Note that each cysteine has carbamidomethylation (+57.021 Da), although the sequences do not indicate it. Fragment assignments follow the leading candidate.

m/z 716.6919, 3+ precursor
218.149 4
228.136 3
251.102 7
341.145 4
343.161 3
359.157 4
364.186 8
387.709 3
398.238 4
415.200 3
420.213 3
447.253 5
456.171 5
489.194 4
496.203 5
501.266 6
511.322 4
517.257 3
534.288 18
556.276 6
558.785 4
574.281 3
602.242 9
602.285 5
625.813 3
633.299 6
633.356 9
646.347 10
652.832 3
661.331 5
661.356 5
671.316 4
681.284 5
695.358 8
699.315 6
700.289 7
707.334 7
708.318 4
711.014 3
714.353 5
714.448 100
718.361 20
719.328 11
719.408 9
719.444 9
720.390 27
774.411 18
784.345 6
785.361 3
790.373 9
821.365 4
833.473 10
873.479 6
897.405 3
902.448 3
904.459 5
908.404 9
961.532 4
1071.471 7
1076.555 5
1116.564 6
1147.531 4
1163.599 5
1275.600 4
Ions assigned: 646.347 is y_5 | 774.411 is y_6 +Q | 387.709 is y_6 2+ | 873.479 is y_7 +V | 1116.564 is y_9 +DQ | 558.785 is y_9 2+ | 661.331 is b_6 | 790.373 is b_7 +E | 1147.531 is b_10 +LED | 695.358 is p-CH4SO 3+ | 711.014 is p-NH3 3+
Rank 1: KGM(ox)SQLELEDQVQDDLKR [good, 90%]
Matched intensity: 15%
Precursor neutral mass: 2147.054 Da
Residues the ladder does not order: K1-L6, L8-E9, D14-R18

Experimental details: Species sampled: Arabidopsis thaliana. Sample details: extract: IgG bead affinity purification, in-gel tryptic digest. Proteins were digested with trypsin. The experiment used maXis as its mass spectrometer.